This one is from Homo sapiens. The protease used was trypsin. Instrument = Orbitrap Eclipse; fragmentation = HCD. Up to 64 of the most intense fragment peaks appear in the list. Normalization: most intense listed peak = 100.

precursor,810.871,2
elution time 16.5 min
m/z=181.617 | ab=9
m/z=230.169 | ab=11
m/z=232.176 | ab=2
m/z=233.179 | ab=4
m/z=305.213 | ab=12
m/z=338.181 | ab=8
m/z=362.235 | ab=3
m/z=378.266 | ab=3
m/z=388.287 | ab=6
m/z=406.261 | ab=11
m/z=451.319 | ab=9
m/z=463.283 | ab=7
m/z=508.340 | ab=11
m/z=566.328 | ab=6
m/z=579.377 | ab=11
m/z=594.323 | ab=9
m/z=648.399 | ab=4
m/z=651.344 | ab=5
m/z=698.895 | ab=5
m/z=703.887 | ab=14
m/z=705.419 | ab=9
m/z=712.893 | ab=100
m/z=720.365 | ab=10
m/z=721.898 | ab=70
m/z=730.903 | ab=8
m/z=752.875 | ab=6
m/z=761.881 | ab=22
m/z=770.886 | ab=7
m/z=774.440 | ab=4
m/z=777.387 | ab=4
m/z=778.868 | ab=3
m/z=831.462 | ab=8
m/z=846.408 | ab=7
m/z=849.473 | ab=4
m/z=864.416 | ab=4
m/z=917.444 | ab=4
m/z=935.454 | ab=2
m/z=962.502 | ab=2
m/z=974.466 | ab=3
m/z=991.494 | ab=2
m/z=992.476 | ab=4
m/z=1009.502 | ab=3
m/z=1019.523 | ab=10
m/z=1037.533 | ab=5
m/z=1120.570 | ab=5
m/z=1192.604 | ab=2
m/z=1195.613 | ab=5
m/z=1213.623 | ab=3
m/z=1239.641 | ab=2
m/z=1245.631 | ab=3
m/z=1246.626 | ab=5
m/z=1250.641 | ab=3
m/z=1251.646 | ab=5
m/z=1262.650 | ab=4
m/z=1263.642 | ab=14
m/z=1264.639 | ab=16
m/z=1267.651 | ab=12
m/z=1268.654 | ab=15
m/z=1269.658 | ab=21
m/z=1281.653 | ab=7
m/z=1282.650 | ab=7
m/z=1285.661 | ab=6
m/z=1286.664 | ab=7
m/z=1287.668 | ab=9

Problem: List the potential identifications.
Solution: (+304.21)-TGMGS(+79.97)GS(+79.97)AGK(+304.21)
Probability correct: 0.99
Other candidates: none in contention

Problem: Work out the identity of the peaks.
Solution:
y1: 451.319
y2: 508.340
y3: 579.377
b1: 406.261
b2: 463.283
b3: 594.323
b4: 651.344
y4-H3PO4: 648.399
y5-H3PO4: 705.419
b5-H3PO4: 720.365
b6-H3PO4: 777.387
a1: 378.266
a3: 566.328
precursor-H3PO4++: 761.881
whole tag: 305.213

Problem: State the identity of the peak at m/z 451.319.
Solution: The ion at m/z 451.319 is y1, corresponding to the last residue (K), charge 1+.

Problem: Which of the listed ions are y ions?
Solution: y1, y2 and y3.

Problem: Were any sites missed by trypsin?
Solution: Zero missed sites.

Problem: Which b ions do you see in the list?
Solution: b1, b2, b3 and b4.